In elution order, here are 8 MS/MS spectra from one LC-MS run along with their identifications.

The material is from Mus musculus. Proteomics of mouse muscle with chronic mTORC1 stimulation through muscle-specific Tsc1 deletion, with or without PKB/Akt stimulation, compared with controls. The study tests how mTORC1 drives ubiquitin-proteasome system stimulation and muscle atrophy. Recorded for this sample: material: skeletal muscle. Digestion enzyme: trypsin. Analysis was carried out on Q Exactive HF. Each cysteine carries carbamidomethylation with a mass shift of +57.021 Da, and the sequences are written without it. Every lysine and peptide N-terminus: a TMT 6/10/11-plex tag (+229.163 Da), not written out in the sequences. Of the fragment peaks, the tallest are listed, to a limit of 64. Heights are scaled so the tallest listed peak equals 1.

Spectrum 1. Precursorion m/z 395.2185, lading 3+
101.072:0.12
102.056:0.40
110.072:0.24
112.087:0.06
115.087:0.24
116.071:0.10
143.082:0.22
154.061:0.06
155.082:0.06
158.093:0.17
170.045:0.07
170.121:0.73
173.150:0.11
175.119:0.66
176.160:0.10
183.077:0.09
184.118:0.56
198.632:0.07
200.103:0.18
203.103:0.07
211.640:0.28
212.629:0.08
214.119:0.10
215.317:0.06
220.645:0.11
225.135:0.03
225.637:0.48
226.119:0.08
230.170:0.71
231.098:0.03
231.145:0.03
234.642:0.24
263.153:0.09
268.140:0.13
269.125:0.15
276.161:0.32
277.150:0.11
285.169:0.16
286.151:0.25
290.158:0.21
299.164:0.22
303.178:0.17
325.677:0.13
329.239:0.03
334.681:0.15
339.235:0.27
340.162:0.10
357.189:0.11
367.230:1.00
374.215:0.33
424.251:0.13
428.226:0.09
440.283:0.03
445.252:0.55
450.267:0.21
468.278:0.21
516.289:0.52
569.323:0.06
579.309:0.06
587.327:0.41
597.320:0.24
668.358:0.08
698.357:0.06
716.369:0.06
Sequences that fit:
  HTEAAAAQR (almost certain)
Elemental formula: C46[13C]4H83N16[15N]O16
Monoisotopic mass: 1182.6308 Da
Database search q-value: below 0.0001
Explained peaks:
- immonium Q, 101.072
- immonium E, 102.056
- immonium H, 110.072
- immonium R-NH3, 112.087
- internal AA-CO, 115.087
- internal AA, 143.082
- y1-NH3, 158.093
- y1, 175.119
- b1^2, 184.118
- internal AQ, 200.103
- internal TE-CO, 203.103
- internal AAA, 214.119
- b2-H2O^2, 225.637
- cleaved tag, 230.170
- internal TE, 231.098
- b2^2, 234.642
- y2-H2O, 285.169
- y2-NH3, 286.151
- b3-H2O^2, 290.158
- b3^2, 299.164
- y2, 303.178
- b4-H2O^2, 325.677
- b4^2, 334.681
- a1, 339.235
- y3-NH3, 357.189
- b1, 367.230
- y3, 374.215
- y4-NH3, 428.226
- a2, 440.283
- y4, 445.252
- b2-H2O, 450.267
- b2, 468.278
- y5, 516.289
- a3, 569.323
- b3-H2O, 579.309
- y6, 587.327
- b3, 597.320
- b4, 668.358
- y7-H2O, 698.357
- y7, 716.369

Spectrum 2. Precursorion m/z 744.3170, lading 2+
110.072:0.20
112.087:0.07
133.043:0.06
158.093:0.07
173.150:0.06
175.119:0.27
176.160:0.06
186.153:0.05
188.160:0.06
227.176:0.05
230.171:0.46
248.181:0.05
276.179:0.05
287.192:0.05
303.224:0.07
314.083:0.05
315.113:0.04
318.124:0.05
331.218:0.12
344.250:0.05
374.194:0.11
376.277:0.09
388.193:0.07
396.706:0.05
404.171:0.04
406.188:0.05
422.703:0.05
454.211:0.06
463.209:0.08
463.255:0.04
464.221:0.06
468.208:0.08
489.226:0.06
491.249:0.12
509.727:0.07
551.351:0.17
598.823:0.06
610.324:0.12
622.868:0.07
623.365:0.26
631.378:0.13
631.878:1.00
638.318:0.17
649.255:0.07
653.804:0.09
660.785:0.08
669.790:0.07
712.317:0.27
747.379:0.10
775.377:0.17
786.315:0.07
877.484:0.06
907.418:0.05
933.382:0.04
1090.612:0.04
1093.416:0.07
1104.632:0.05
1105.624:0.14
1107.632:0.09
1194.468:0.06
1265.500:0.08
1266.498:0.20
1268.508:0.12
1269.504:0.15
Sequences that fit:
  TCFHCM[+15.9949]ACR (almost certain)
Elemental formula: C56[13C]4H95N18[15N]O17S4
Monoisotopic mass: 1486.6141 Da
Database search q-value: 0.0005
Explained peaks:
- immonium H, 110.072
- immonium R-NH3, 112.087
- immonium C(cam), 133.043
- y1-NH3, 158.093
- y1, 175.119
- cleaved tag, 230.171
- a1, 303.224
- y2-NH3, 318.124
- b1, 331.218
- b4^2, 388.193
- y3, 406.188
- a2, 463.255
- b5^2, 468.208
- y4-CH4SO, 489.226
- b2, 491.249
- a3, 610.324
- b3, 638.318
- y5-CH4SO, 649.255
- p-CH4SO^2, 712.317
- a4, 747.379
- b4, 775.377
- y6-CH4SO, 786.315
- y7-CH4SO, 933.382
- y8-CH4SO, 1093.416

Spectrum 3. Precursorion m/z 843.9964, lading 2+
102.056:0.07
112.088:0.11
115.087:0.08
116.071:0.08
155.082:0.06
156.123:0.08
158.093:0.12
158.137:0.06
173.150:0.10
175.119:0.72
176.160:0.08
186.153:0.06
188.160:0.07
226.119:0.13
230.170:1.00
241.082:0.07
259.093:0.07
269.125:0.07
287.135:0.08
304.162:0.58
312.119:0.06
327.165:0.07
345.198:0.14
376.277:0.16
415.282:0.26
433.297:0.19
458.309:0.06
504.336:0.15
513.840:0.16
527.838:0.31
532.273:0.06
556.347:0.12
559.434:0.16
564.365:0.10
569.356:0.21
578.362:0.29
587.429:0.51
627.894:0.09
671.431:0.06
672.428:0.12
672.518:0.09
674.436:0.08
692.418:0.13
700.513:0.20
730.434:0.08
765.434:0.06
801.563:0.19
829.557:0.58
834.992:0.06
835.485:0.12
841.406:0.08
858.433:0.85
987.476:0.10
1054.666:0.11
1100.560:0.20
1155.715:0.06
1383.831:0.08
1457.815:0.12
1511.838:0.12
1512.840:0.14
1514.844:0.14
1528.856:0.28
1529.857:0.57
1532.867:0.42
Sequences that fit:
  KLEPQTVEER (almost certain)
Elemental formula: C68[13C]8H129N17[15N]2O23
Monoisotopic mass: 1685.9718 Da
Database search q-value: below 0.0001
Explained peaks:
- immonium E, 102.056
- immonium R-NH3, 112.088
- y1-NH3, 158.093
- y1, 175.119
- internal PQ, 226.119
- cleaved tag, 230.170
- internal EE-H2O, 241.082
- internal EE, 259.093
- y2-NH3, 287.135
- y2, 304.162
- internal PQT, 327.165
- b5^2, 527.838
- y4, 532.273
- a1, 559.434
- b6-H2O^2, 569.356
- b6^2, 578.362
- b1, 587.429
- b7^2, 627.894
- a2, 672.518
- b8^2, 692.418
- b2, 700.513
- a3, 801.563
- b3, 829.557
- p-H2O^2, 834.992
- p-NH3^2, 835.485
- y7-NH3, 841.406
- y7, 858.433
- y8, 987.476
- b5, 1054.666
- y9, 1100.560
- b6, 1155.715
- b8, 1383.831

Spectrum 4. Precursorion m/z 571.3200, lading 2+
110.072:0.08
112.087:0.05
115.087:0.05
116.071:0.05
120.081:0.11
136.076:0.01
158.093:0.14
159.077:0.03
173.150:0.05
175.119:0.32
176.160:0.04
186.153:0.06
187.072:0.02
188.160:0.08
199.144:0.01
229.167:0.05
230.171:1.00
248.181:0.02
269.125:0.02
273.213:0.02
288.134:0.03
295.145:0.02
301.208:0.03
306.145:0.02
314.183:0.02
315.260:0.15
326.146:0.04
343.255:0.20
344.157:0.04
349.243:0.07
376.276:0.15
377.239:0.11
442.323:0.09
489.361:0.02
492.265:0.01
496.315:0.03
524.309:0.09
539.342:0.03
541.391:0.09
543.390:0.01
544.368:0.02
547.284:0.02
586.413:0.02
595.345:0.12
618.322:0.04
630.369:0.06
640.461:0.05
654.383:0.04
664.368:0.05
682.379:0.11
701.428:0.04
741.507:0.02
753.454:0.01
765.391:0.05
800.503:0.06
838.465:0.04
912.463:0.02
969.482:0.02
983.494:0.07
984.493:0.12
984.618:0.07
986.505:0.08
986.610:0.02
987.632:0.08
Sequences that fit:
  FFASVGER (highly likely)
Elemental formula: C50[13C]4H81N12[15N]O14
Monoisotopic mass: 1140.6130 Da
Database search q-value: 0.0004
Explained peaks:
- immonium R-NH3, 112.087
- immonium F, 120.081
- y1-NH3, 158.093
- y1, 175.119
- cleaved tag, 230.171
- internal FAS-H2O, 288.134
- internal FAS, 306.145
- y3-NH3, 344.157
- a1, 349.243
- b1, 377.239
- a2, 496.315
- b2, 524.309
- y5, 547.284
- b3, 595.345
- y6, 618.322
- a4, 654.383
- b4-H2O, 664.368
- b4, 682.379
- y7, 765.391
- b6, 838.465

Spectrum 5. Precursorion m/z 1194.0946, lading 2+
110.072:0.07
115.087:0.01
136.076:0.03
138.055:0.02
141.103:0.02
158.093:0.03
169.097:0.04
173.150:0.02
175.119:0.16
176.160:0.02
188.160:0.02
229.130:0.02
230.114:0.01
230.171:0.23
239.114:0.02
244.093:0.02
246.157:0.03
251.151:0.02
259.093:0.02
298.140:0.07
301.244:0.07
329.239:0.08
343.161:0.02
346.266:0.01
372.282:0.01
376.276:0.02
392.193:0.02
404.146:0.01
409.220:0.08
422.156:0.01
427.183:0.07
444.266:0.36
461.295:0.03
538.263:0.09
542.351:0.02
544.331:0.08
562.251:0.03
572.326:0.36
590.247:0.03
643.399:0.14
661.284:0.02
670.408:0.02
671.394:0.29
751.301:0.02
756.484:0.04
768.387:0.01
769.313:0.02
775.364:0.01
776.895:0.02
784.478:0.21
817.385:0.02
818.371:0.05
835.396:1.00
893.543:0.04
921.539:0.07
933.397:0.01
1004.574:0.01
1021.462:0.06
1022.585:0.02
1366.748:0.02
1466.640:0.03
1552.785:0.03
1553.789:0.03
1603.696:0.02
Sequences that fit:
  VDQVLHTQTDADPAEEYAR (almost certain)
Elemental formula: C99[13C]4H160N27[15N]O37
Monoisotopic mass: 2386.1604 Da
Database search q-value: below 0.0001
Explained peaks:
- immonium H, 110.072
- immonium Y, 136.076
- internal PA-CO, 141.103
- y1-NH3, 158.093
- internal PA, 169.097
- y1, 175.119
- y2-NH3, 229.130
- internal TQ, 230.114
- cleaved tag, 230.171
- internal HT, 239.114
- internal DQ, 244.093
- y2, 246.157
- internal LH, 251.151
- internal EE, 259.093
- internal PAE, 298.140
- a1, 301.244
- b1, 329.239
- internal DQV, 343.161
- y3-NH3, 392.193
- internal EEY-H2O, 404.146
- y3, 409.220
- internal EEY, 422.156
- internal PAEE, 427.183
- b2, 444.266
- y4, 538.263
- a3, 544.331
- b3, 572.326
- internal PAEEY, 590.247
- a4, 643.399
- internal PAEEYA, 661.284
- b4, 671.394
- a5, 756.484
- b12-NH3^2, 768.387
- b12^2, 776.895
- b5, 784.478
- y7-H2O, 817.385
- y7-NH3, 818.371
- y7, 835.396
- a6, 893.543
- b6, 921.539
- y8-NH3, 933.397
- b7-H2O, 1004.574
- y9, 1021.462
- b7, 1022.585
- y13, 1466.640
- b12, 1552.785
- b12 M+1, 1553.789
- y14, 1603.696

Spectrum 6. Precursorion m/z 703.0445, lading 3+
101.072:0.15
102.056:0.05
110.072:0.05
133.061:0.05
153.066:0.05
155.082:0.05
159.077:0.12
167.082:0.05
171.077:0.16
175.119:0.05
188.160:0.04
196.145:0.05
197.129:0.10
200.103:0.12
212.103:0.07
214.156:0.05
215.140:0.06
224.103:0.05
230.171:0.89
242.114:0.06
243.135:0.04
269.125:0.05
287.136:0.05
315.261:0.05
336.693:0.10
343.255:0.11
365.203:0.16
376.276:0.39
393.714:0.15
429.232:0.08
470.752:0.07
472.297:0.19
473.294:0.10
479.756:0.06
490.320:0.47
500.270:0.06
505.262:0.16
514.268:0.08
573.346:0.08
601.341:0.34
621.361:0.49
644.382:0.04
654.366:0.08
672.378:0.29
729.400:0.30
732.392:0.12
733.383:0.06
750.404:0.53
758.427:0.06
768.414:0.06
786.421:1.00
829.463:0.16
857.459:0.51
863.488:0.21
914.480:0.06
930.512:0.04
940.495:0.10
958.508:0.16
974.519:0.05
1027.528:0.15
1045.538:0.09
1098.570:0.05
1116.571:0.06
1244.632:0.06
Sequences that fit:
  LEEAGGATSAQIEMNK (almost certain)
Elemental formula: C83[13C]8H153N21[15N]2O31S
Monoisotopic mass: 2106.1033 Da
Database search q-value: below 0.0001
Explained peaks:
- immonium Q, 101.072
- immonium E, 102.056
- internal SA, 159.077
- internal AQ, 200.103
- internal IE-CO, 215.140
- cleaved tag, 230.171
- internal IE, 243.135
- internal SAQ-H2O, 269.125
- internal SAQ, 287.136
- a1, 315.261
- b1, 343.255
- y1, 376.276
- b2, 472.297
- y2-NH3, 473.294
- y2, 490.320
- a3, 573.346
- b3, 601.341
- y3, 621.361
- a4, 644.382
- b4-H2O, 654.366
- b4, 672.378
- b5, 729.400
- y4-H2O, 732.392
- y4-NH3, 733.383
- y4, 750.404
- a6, 758.427
- b6-H2O, 768.414
- b6, 786.421
- a7, 829.463
- b7, 857.459
- y5, 863.488
- a8, 930.512
- b8-H2O, 940.495
- b8, 958.508
- y6-NH3, 974.519
- b9-H2O, 1027.528
- b9, 1045.538
- b10-H2O, 1098.570
- b10, 1116.571
- b11, 1244.632

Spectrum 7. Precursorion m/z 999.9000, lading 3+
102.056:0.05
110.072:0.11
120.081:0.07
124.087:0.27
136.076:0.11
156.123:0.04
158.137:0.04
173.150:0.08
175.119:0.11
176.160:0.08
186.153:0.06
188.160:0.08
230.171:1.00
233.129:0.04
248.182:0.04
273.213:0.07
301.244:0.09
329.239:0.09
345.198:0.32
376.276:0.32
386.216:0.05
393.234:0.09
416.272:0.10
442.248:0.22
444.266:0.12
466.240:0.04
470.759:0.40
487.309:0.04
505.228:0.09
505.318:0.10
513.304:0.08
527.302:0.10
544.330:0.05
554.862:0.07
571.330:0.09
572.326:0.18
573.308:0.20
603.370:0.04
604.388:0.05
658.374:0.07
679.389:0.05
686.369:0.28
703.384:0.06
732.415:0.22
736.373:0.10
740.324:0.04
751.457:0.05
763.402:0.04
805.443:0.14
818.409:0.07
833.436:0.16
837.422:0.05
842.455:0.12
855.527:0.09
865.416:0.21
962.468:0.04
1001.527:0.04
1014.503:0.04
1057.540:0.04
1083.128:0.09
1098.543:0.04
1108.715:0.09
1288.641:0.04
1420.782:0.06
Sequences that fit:
  DVQNFPAATDEKDKFVEK (almost certain)
Elemental formula: C124[13C]16H221N27[15N]4O40
Monoisotopic mass: 2996.6630 Da
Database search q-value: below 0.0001
Explained peaks:
- immonium E, 102.056
- immonium F, 120.081
- cleaved tag, 230.171
- b1, 345.198
- y1, 376.276
- a2, 416.272
- b2, 444.266
- y2-H2O, 487.309
- y2, 505.318
- a3, 544.330
- y5^2, 554.862
- b3, 572.326
- y6-H2O^2, 603.370
- y3, 604.388
- a4, 658.374
- b4, 686.369
- internal TDEK, 703.384
- y4, 751.457
- a5, 805.443
- b5, 833.436
- y8^2, 855.527
- b7, 1001.527
- y13^2, 1083.128
- y5, 1108.715
- b10, 1288.641

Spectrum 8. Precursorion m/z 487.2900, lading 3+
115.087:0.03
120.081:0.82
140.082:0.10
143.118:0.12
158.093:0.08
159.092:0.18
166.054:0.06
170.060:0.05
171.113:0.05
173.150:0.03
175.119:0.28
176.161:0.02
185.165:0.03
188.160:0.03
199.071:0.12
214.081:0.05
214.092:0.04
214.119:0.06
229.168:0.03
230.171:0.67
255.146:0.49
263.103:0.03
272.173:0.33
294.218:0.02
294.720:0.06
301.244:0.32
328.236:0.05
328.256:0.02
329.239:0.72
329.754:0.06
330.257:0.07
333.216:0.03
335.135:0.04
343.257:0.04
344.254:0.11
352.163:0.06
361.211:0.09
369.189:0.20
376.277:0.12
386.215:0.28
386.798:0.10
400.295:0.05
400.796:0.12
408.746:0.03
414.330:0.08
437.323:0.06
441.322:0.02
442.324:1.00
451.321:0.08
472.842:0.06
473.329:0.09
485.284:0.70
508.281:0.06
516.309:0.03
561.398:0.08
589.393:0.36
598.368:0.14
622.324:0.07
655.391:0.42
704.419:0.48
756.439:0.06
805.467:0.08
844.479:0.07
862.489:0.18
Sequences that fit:
  VLFDTGLVNPR (almost certain)
Elemental formula: C64[13C]4H111N16[15N]O18
Monoisotopic mass: 1458.8398 Da
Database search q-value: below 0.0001
Explained peaks:
- immonium F, 120.081
- internal GL-CO, 143.118
- y1-NH3, 158.093
- internal GL, 171.113
- y1, 175.119
- internal VN, 214.119
- cleaved tag, 230.171
- y2-NH3, 255.146
- internal FD, 263.103
- y2, 272.173
- a1, 301.244
- b1, 329.239
- y3-NH3, 369.189
- y3, 386.215
- a2, 414.330
- b2, 442.324
- y4, 485.284
- a3, 561.398
- b3, 589.393
- y5, 598.368
- y6, 655.391
- b4, 704.419
- y7, 756.439
- b5, 805.467
- b6-H2O, 844.479
- b6, 862.489